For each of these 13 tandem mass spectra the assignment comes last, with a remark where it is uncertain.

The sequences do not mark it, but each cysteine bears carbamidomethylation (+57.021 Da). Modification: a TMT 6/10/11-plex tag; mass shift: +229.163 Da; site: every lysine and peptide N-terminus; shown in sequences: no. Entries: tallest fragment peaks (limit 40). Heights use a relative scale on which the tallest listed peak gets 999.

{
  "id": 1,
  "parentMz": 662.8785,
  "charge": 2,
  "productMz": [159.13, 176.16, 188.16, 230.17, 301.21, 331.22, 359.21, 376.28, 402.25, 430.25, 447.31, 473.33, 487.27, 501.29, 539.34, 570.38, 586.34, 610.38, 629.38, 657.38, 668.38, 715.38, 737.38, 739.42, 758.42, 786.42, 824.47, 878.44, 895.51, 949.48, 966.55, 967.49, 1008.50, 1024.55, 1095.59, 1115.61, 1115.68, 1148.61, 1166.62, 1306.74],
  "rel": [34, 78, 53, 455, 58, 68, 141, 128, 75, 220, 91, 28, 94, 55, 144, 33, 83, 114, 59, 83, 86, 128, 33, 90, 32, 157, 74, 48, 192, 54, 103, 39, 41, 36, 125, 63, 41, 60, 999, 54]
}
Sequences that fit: {"EIQDYAK": 0.40}
Peak identities: 230.17 [intact tag] | 331.22 [a1] | 359.21 [b1] | 376.28 [y1] | 447.31 [y2] | 610.38 [y3] | 715.38 [b4] | 878.44 [b5] | 949.48 [b6] | 966.55 [y6]

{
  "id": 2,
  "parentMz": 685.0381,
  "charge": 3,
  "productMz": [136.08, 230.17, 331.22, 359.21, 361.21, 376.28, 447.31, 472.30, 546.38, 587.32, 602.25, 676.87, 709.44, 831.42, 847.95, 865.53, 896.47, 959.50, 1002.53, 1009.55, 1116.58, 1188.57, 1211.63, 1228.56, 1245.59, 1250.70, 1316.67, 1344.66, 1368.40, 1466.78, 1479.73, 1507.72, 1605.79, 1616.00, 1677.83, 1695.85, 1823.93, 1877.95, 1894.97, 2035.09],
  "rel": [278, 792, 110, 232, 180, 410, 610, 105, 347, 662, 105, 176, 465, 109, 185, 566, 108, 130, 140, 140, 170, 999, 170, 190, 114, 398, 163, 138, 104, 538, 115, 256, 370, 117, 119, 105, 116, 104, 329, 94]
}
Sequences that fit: unknown

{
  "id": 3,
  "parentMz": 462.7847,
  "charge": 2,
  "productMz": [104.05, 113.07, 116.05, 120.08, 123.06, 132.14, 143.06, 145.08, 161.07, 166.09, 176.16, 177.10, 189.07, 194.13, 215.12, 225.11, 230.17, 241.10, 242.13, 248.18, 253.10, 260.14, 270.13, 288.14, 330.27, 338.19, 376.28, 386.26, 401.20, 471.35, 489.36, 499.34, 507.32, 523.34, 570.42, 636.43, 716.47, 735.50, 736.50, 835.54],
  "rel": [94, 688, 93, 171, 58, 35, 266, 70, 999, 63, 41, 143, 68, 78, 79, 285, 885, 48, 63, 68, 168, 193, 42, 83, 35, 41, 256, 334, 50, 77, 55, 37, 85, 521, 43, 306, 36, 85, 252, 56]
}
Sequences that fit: not identified

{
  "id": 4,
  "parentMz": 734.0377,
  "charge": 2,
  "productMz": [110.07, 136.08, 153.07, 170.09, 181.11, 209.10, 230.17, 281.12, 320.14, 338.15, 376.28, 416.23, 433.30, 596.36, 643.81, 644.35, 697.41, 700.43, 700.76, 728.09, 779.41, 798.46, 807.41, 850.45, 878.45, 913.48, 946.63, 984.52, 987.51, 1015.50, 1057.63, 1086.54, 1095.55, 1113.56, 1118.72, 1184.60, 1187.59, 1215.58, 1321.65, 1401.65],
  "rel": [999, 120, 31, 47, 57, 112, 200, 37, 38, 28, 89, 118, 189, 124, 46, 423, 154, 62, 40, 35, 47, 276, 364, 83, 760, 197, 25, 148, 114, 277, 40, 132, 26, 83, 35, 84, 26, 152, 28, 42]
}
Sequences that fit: not identified

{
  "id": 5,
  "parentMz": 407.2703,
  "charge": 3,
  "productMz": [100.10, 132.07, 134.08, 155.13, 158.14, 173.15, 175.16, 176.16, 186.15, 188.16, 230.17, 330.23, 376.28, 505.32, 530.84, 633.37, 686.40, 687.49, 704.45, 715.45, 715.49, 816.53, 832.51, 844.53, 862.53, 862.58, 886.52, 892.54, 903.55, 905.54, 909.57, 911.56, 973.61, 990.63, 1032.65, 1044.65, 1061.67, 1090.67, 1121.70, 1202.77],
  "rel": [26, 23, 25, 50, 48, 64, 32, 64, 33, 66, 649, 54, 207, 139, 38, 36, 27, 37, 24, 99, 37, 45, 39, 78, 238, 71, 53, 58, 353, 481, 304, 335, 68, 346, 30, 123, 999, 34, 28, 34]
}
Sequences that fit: none found

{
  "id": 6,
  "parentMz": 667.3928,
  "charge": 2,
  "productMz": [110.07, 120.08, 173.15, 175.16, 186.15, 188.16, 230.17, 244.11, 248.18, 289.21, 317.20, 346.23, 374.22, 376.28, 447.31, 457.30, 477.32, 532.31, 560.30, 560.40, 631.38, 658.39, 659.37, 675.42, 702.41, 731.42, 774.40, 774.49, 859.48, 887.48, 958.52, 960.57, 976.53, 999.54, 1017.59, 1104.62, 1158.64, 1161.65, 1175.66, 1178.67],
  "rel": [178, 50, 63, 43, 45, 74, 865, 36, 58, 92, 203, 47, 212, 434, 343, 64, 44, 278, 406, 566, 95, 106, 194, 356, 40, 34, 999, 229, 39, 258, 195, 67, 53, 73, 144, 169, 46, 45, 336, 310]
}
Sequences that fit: none found

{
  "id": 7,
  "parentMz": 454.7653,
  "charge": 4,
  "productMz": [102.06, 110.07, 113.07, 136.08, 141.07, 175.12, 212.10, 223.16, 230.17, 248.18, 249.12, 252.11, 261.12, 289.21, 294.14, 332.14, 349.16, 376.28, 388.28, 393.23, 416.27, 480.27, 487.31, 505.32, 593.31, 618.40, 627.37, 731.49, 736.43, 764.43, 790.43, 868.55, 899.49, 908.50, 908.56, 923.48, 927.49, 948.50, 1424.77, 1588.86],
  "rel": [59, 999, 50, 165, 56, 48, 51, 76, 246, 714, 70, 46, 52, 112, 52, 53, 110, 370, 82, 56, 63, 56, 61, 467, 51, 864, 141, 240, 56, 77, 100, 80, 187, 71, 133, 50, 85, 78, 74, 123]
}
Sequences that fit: unassigned

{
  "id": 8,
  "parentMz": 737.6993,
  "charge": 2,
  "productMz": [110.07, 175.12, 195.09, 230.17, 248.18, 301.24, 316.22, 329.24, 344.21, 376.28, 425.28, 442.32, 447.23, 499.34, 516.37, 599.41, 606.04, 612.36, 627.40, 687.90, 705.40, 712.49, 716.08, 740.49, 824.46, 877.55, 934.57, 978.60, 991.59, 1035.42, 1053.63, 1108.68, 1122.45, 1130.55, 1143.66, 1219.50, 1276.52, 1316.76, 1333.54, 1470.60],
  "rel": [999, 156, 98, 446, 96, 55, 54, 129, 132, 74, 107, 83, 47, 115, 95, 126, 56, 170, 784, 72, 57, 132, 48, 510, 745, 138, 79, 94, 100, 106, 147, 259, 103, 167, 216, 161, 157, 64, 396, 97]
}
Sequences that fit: none found

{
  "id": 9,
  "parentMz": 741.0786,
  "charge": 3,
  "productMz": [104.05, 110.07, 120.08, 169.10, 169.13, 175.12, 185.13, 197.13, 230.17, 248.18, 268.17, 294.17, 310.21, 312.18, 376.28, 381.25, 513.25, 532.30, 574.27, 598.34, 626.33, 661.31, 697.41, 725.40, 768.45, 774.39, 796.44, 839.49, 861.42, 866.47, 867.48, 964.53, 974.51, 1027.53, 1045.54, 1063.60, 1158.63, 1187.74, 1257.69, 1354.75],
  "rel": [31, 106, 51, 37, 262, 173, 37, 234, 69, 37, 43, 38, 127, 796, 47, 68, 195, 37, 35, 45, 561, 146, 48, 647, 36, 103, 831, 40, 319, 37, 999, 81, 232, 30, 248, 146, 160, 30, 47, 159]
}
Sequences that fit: no reliable match

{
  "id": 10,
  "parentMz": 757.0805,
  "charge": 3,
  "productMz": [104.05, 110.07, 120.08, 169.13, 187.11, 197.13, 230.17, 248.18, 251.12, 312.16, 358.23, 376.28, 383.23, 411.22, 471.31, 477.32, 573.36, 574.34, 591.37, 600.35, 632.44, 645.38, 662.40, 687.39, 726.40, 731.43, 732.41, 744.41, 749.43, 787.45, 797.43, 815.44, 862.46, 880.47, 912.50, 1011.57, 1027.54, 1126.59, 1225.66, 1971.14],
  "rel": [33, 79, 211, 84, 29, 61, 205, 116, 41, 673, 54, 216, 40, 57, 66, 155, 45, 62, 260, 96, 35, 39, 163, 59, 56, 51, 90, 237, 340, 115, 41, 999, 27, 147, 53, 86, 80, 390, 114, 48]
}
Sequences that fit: not identified

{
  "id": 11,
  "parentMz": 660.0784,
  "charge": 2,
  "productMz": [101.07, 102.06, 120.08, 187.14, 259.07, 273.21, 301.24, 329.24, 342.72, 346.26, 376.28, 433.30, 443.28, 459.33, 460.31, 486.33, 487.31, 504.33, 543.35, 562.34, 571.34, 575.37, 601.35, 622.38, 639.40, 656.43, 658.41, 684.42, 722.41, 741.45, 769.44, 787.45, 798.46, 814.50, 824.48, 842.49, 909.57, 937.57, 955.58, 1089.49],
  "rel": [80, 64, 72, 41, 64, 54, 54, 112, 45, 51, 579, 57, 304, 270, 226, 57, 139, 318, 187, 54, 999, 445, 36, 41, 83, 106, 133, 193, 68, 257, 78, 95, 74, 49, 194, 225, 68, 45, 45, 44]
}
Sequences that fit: none found

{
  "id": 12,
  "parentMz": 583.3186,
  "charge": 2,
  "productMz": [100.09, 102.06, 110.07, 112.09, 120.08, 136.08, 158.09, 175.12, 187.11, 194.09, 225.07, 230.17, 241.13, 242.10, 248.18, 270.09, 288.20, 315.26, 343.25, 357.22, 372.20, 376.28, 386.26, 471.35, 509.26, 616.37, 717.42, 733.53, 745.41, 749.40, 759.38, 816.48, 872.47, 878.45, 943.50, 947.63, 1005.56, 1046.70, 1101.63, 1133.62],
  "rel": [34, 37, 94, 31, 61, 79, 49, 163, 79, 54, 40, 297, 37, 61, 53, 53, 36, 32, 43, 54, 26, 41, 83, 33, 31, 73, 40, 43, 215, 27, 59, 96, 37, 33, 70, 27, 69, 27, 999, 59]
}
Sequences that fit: {"LCLEVM[+15.9949]R": 0.65}
Peak identities: 102.06 [immonium E] | 112.09 [immonium R-NH3] | 158.09 [y1-NH3] | 175.12 [y1] | 230.17 [intact tag] | 315.26 [a1] | 343.25 [b1] | 357.22 [y3-CH4SO] | 616.37 [b3] | 717.42 [a4] | 745.41 [b4] | 759.38 [y6-CH4SO]

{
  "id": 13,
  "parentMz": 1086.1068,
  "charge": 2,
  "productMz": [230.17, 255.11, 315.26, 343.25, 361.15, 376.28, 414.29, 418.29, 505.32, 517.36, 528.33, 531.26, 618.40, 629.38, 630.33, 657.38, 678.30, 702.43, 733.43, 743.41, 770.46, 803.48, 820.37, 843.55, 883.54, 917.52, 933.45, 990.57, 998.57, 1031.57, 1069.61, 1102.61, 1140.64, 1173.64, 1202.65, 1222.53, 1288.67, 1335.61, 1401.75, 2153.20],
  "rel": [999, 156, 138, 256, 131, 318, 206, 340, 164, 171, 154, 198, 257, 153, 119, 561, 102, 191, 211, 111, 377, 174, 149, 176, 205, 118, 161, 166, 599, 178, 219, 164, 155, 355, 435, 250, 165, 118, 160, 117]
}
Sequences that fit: not identified

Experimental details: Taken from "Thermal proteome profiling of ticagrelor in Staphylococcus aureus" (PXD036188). Sample: Staphylococcus aureus. The digest was prepared with trypsin. Run on Q Exactive.